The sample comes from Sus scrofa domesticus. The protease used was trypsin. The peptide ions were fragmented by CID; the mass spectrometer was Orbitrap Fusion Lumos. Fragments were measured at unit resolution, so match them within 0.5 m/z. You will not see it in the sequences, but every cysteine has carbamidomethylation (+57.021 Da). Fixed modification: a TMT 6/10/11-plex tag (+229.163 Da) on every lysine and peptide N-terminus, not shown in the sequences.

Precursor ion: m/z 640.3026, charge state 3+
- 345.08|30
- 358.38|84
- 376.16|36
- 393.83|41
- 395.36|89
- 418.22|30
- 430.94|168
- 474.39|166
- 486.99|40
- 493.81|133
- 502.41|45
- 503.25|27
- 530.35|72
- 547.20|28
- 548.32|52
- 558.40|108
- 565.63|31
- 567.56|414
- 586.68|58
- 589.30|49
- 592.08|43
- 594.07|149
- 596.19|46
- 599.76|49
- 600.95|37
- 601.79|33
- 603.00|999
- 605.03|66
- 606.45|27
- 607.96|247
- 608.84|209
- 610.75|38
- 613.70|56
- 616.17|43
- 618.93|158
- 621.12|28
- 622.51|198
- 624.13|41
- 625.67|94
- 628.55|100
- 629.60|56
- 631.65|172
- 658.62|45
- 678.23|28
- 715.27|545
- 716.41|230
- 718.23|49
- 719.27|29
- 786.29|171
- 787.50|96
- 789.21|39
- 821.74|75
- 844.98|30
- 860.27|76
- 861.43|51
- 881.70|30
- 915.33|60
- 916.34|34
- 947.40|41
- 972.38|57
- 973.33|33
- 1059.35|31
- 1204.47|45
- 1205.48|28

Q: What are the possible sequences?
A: SGGASEAASGEAPAEDAGR (prob. 99%)

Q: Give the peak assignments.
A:
m/z 418.22: y4
m/z 547.20: y5
m/z 715.27: y7
m/z 358.38: y7 2+
m/z 786.29: y8
m/z 915.33: y9
m/z 972.38: y10
m/z 1059.35: y11
m/z 530.35: y11 2+
m/z 565.63: y12 2+
m/z 589.30: b5
m/z 718.23: b6
m/z 395.36: b7 2+
m/z 860.27: b8
m/z 947.40: b9
m/z 474.39: b9 2+
m/z 567.56: b11 2+
m/z 1204.47: b12
m/z 603.00: b12 2+
m/z 493.81: b10-H2O 2+
m/z 558.40: b11-H2O 2+
m/z 716.41: y7 M+1
m/z 719.27: b6 M+1
m/z 861.43: b8 M+1
m/z 916.34: y9 M+1
m/z 973.33: y10 M+1
m/z 1205.48: b12 M+1

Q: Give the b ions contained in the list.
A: b5, b6, b7, b8, b9, b11 and b12.

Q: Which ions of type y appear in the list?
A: y4, y5, y7, y8, y9, y10, y11 and y12.

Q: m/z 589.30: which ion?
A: The peak at m/z 589.30 is the ion b5, which here means the first 5 residues (SGGAS), charge 1+.